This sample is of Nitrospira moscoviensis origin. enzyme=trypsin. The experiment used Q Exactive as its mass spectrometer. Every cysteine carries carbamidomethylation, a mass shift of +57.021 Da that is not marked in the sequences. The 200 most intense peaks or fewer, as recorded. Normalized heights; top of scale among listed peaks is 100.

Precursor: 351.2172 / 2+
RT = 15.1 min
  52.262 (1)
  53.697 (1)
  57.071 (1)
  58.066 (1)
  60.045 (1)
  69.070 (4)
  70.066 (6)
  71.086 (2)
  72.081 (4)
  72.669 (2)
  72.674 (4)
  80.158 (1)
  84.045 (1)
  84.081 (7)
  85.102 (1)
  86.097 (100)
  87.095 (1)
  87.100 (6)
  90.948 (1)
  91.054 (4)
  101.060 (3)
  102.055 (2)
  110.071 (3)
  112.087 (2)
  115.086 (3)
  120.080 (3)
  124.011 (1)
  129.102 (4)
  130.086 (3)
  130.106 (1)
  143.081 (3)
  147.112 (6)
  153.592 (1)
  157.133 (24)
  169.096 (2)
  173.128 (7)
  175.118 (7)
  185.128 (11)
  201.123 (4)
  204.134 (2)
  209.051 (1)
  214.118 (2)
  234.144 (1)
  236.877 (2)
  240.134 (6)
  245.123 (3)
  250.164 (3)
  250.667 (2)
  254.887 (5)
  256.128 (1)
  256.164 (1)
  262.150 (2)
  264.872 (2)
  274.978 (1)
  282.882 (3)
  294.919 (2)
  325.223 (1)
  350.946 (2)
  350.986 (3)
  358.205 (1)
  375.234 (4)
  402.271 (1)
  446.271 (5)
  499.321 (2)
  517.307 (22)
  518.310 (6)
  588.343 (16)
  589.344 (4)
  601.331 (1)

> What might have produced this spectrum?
{"IAAALSR": "almost certain"}

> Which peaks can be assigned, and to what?
* 60.045 = imm. S
* 86.097 = imm. L/I
* 87.100 = imm. L/I 13C
* 112.087 = imm. R-NH3
* 115.086 = internal AA-CO
* 143.081 = internal AA
* 157.133 = a2
* 173.128 = internal LS-CO
* 175.118 = y1
* 185.128 = b2
* 201.123 = internal LS
* 214.118 = internal AAA
* 245.123 = y2-NH3
* 256.164 = b3
* 262.150 = y2
* 358.205 = y3-NH3
* 375.234 = y3
* 446.271 = y4
* 517.307 = y5
* 518.310 = y5 13C
* 588.343 = y6
* 589.344 = y6 13C

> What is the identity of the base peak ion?
It is imm. L/I at m/z 86.097: the immonium ion of leucine or isoleucine.

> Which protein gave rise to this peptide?
Lipoprotein (NITMOv2_3025, A0A0K2GEQ2), residues 104 to 110.

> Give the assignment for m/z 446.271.
m/z: 446.271 | Ion: y4 | Description: the last 4 residues (ALSR), charge 1+